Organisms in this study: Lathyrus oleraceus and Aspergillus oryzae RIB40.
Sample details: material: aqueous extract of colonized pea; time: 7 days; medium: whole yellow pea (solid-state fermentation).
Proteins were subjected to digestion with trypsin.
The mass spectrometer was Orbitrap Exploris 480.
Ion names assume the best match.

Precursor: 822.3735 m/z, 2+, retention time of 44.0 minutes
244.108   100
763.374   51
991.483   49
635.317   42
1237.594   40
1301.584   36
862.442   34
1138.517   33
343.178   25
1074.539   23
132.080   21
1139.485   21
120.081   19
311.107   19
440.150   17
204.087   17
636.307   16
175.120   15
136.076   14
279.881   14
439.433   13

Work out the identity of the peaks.
b2 244.108
y7 763.374
y9 991.483
y6 635.317
y11 1301.584
y8 862.442
y10 1138.517
b3 343.178
int YM(+15.99) 311.107
int YM(+15.99)E 440.150
y1 175.120
imm(Y) 136.076

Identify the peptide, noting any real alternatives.
GWVYM(+15.99)EVQSGSQTR
Match probability: 99%

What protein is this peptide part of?
DNA, SC020 (AO090020000381, Q2U4D9, Aspergillus oryzae), residues 270 to 283.

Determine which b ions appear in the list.
b2 and b3.

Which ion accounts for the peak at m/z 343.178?
The signal at m/z 343.178 is annotated b3: the first 3 residues (GWV), charge 1+.

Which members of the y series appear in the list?
y1, y6, y7, y8, y9, y10 and y11.